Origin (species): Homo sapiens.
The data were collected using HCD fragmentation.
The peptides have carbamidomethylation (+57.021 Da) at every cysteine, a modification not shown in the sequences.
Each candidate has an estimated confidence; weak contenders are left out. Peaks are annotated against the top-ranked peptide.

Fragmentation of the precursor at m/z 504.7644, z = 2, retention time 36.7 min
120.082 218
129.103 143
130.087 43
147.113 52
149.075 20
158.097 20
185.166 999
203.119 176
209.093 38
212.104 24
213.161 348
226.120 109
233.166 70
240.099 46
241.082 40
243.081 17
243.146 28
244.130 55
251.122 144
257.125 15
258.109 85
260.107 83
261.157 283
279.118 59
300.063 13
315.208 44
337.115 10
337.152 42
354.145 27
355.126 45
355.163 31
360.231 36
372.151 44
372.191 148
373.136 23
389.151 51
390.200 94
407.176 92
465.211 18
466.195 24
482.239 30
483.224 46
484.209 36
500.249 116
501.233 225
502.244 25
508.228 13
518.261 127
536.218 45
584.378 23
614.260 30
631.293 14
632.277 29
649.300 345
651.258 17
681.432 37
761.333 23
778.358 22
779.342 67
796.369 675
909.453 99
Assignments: y(1) 147.11, y(2) 261.16, y(3) 390.20, y(4) 518.26, y(5) 649.30, y(6) 796.37, y(7) 909.45, b(2) 213.16, b(3) 360.23, y(1)-H2O 129.10, y(1)-NH3 130.09, y(2)-H2O 243.15, y(2)-NH3 244.13, y(3)-H2O 372.19, y(4)-H2O 500.25, y(4)-NH3 501.23, y(4)-NH3++ 251.12, y(5)-H2O 631.29, y(5)-NH3 632.28, y(6)-H2O 778.36, y(6)-NH3 779.34, a(2) 185.17, int(QE-H2O) 240.10, int(QE) 258.11, int(MQ) 260.11, int(FM) 279.12, int(QEN-H2O) 354.15, int(QEN) 372.15, int(MQE) 389.15, int(FMQ) 407.18, int(FMQE) 536.22, F immonium 120.08
Match: VLFMQENK
Confidence: 99%
Could also be: none
Modified residues: none | Calculated mass: 1007.5110 Da | Error: +3.2 ppm | Share of listed intensity explained: 82% | Bond coverage: 7 of 7 | Neutral mass: 1007.514 Da